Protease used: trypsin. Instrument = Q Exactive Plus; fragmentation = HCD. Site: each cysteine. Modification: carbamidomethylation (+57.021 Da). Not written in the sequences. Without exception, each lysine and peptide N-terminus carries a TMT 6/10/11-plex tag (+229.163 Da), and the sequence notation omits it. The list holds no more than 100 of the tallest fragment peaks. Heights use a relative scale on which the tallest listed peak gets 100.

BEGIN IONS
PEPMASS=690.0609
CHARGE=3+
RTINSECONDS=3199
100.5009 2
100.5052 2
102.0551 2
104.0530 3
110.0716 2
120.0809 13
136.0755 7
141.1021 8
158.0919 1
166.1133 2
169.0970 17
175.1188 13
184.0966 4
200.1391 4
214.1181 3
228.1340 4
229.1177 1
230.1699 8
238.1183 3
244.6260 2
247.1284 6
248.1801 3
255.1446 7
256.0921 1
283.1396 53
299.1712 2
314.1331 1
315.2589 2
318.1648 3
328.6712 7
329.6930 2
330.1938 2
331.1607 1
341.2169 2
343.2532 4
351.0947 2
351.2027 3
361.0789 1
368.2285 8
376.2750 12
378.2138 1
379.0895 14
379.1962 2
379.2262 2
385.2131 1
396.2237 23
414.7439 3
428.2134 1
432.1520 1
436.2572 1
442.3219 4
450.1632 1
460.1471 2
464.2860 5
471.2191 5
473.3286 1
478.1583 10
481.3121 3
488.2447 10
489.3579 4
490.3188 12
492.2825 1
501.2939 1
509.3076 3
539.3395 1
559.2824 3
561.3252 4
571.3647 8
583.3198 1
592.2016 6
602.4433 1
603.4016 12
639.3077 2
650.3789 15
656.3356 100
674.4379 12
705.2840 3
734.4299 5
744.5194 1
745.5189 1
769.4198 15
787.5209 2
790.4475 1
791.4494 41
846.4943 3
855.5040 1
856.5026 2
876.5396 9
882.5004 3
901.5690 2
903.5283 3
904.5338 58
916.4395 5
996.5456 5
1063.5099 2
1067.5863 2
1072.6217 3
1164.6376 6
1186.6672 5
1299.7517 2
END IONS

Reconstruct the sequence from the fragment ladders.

The precursor sits at m/z 690.0609 with charge 3+, so the neutral mass is 2067.161 Da.

We read the y series from the C-terminus, starting from water plus a proton (19.018):
y1 175.1188: +156.1010 = R
y? 488.2447: +313.1259 = an unresolved gap
y? 559.2824: +71.0377 = A
y? 656.3356: +97.0532 = P
y? 769.4198: +113.0842 = L/I
y? 882.5004: +113.0806 = L/I
y? 996.5456: +114.0452 = N
y? 1067.5863: +71.0407 = A
y? 1164.6376: +97.0513 = P
Last y ion to MH+: 903.53 = an unresolved gap

b fragments, read from the N-terminus, starting with one proton (1.007):
b1 343.2532: +342.2459 = L/I with the terminal +229.16
b2 442.3219: +99.0687 = V
b3 571.3647: +129.0428 = E
b4 734.4299: +163.0652 = Y
b5 791.4494: +57.0195 = G
b6 904.5338: +113.0844 = L/I
b8 1072.6217: +168.0879 = a mass that would fit A + P
b9 1186.6672: +114.0455 = N
b10 1299.7517: +113.0845 = L/I

So far the sequence reads LVEYGLPANLLPA(313.1259 Da)R, with masses in place of the unread parts. Any L could be I.

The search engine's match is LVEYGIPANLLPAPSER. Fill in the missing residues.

The gap of 313.1259 is PSE, calculated 313.127.
The peptide's calculated mass is 2067.157 Da.

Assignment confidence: 99%
Ions assigned: 175.12 -> y1, 488.24 -> y4, 244.63 -> y4++, 559.28 -> y5, 656.34 -> y6, 328.67 -> y6++, 769.42 -> y7, 385.21 -> y7++, 882.50 -> y8, 996.55 -> y9, 1067.59 -> y10, 1164.64 -> y11, 343.25 -> b1, 442.32 -> b2, 571.36 -> b3, 734.43 -> b4, 791.45 -> b5, 904.53 -> b6, 1072.62 -> b8, 1186.67 -> b9, 1299.75 -> b10, 158.09 -> y1-NH3, 471.22 -> y4-NH3, 639.31 -> y6-NH3, 315.26 -> a1, 876.54 -> a6, 141.10 -> int. PA-CO, 169.10 -> int. PA, 200.14 -> int. NL-CO, 228.13 -> int. NL, 229.12 -> int. VE, 283.14 -> int. PAN, 299.17 -> int. ANL, 314.13 -> int. PSE, 341.22 -> int. NLL, 396.22 -> int. IPAN, 509.31 -> int. PANLL, 102.06 -> immonium E, 136.08 -> immonium Y, 230.17 -> tag ion